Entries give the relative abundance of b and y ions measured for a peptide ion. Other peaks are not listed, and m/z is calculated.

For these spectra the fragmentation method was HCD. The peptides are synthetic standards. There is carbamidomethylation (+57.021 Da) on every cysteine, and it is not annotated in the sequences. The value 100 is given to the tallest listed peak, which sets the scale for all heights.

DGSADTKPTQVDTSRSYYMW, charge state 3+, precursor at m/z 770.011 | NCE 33
[
173.056 19 b2
205.097 100 y1
260.088 24 b3
331.125 6 b4
336.138 23 y2
446.152 15 b5
547.199 17 b6
675.294 4 b7
780.368 5 b15²⁺
823.884 6 b16²⁺
873.395 6 b9
881.417 4 y14²⁺
905.416 17 b17²⁺
931.941 4 y15²⁺
986.948 19 b18²⁺
989.454 7 y16²⁺
1001.453 5 b10
1052.468 12 b19²⁺
1093.477 7 y8
1208.504 9 y9
1307.573 4 y10
]

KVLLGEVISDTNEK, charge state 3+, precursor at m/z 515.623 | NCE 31
[
147.113 2 y1
276.155 3 y2
320.705 1 b6²⁺
341.255 3 b3
347.156 3 y6²⁺
390.198 5 y3
403.698 4 y7²⁺
454.339 4 b4
491.246 18 y4
511.360 4 b5
606.273 18 y5
640.403 45 b6
693.305 100 y6
739.471 57 b7
806.389 26 y7
852.555 3 b8
905.457 2 y8
]

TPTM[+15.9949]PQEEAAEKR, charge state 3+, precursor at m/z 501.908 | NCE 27
[
152.111 4 y2²⁺
175.119 5 y1
199.108 17 b2
252.150 8 y4²⁺
287.669 24 y5²⁺
300.155 4 b3
303.214 10 y2
352.190 12 y6²⁺
416.712 1 y7²⁺
432.257 13 y3
503.294 32 y4
529.267 100 y9²⁺
574.331 38 y5
602.785 20 y10²⁺
653.309 37 y11²⁺
672.302 13 b6
701.835 18 y12²⁺
703.373 17 y6
801.345 13 b7
832.416 15 y7
930.387 8 b8
1001.424 1 b9
1057.527 11 y9
]

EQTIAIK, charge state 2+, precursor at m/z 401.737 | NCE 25
[
147.113 30 y1
258.108 6 b2
260.197 29 y2
273.186 4 y5²⁺
331.234 100 y3
337.216 2 y6²⁺
444.318 20 y4
545.366 65 y5
673.424 2 y6
]

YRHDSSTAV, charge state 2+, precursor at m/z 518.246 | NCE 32
[
118.086 63 y1
189.123 100 y2
286.632 22 b4²⁺
290.171 14 y3
320.172 18 b2
330.148 75 b5²⁺
373.664 41 b6²⁺
424.188 78 b7²⁺
459.707 47 b8²⁺
572.258 69 b4
659.290 75 b5
746.322 55 b6
847.369 84 b7
918.406 59 b8
]

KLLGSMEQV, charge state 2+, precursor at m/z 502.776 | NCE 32
[
118.086 69 y1
242.186 16 b2
246.145 24 y2
355.270 46 b3
375.187 2 y3
380.207 6 b7²⁺
412.292 10 b4
499.324 48 b5
630.364 92 b6
759.407 100 b7
763.365 2 y7
887.466 45 b8
]